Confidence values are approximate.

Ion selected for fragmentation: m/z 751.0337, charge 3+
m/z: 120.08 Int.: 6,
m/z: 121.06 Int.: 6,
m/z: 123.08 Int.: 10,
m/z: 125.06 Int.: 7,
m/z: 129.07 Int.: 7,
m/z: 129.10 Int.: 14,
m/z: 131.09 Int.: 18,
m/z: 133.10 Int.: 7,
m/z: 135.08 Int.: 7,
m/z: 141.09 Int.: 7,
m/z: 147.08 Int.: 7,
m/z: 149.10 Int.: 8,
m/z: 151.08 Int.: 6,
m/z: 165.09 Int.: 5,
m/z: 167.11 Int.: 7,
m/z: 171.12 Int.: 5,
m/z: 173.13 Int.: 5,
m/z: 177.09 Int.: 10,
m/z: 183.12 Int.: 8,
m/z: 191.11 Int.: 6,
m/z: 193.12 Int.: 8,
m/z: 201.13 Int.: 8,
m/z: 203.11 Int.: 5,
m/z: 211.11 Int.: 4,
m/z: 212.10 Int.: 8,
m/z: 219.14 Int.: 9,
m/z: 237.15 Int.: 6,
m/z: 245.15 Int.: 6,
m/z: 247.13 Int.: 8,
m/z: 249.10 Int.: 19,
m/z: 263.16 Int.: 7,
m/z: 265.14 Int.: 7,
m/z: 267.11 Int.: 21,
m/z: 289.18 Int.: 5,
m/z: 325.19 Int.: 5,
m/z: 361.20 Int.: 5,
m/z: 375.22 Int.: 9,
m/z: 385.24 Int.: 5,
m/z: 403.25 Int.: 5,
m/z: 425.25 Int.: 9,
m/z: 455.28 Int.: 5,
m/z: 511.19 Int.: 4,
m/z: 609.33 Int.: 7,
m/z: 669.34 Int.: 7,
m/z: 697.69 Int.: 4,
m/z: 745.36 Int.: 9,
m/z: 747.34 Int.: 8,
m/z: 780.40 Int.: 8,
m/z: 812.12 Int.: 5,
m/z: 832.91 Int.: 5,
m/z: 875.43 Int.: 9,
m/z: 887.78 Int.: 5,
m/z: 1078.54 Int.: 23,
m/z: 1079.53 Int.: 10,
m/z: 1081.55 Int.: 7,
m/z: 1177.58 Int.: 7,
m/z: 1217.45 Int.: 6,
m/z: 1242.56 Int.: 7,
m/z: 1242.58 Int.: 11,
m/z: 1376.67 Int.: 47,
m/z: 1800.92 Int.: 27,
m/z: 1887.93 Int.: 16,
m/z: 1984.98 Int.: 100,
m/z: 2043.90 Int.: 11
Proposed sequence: [+42.0106]-SHPSPQAKPSNPSNPRVFFD
Conf.: very likely
Elemental formula: C100H147N29O31
Monoisotopic mass: 2250.0818 Da
Explained intensity: 46%
Cleavages seen: 7 of 19
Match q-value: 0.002
Source protein: Peptidyl-prolyl cis-trans isomerase D (PPID, Q08752)
Position in protein: 2-21
Taxon: Homo sapiens
Residues the ladder does not order: S1-H2, P5-A7, P9-N11, P12-N14, P15-D20
Fragment annotation:
- imm(F), 120.08
- internal-NP, 212.10
- b2-H2O, 249.10
- b2, 267.11
- internal-RVF, 403.25
- parent-NH3+++, 745.36
- b7, 747.34
- y6, 780.40
- b8, 875.43
- y9, 1078.54
- y12, 1376.67
- y16, 1800.92
- y17, 1887.93
- y18, 1984.98

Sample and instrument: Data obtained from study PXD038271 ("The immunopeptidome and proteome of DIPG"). Species: Homo sapiens. The analysis was done without digesting the sample with a protease.